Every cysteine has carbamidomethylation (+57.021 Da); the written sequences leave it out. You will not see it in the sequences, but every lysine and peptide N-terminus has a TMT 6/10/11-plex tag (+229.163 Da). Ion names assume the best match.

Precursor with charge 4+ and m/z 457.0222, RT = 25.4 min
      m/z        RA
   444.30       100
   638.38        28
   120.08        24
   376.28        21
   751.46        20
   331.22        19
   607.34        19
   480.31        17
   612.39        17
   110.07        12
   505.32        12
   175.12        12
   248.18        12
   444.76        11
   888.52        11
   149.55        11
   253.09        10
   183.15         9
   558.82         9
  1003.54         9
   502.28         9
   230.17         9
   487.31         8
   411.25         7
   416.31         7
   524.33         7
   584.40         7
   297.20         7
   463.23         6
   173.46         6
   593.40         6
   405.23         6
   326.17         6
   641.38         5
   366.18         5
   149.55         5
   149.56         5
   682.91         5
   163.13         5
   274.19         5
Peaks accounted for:
- y1 +R, 175.12
- y2 +V, 274.19
- y3 +H, 411.25
- y4 +L, 524.33
- y5 +N, 638.38
- y6 +I, 751.46
- y7 +H, 888.52
- y7²⁺, 444.76
- y8 +D, 1003.54
- y8²⁺, 502.28
- y9²⁺ +L, 558.82
- y10²⁺ +P, 607.34
- y10³⁺, 405.23
- b1 +T, 331.22
- b2 +L, 444.30
- b4 +PA, 612.39
- a2, 416.31
- a4, 584.40
- internal DH, 253.09
- internal PLD, 326.17
- internal LDH, 366.18
- internal PLDH, 463.23
- H immonium, 110.07
- whole tag, 230.17
First choice: TLPAPLDHINLHVR [99%]
Modified residues: only the fixed ones
Chemical formula: C80[13C]4H138N23[15N]O21
Monoisotopic mass: 1824.0573 Da
Explained intensity: 69%
Cleavages seen: 12 of 13
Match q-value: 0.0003
Source protein: Maltase-glucoamylase (MGAM, O43451)
Species: Homo sapiens

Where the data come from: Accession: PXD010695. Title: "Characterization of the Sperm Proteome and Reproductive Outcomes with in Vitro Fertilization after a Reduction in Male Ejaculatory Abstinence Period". organism=Homo sapiens. The sample: material: sperm from semen; clinical group: normal. Proteins were subjected to digestion with trypsin. For these measurements the instrument was Orbitrap Fusion and fragmentation was done by HCD.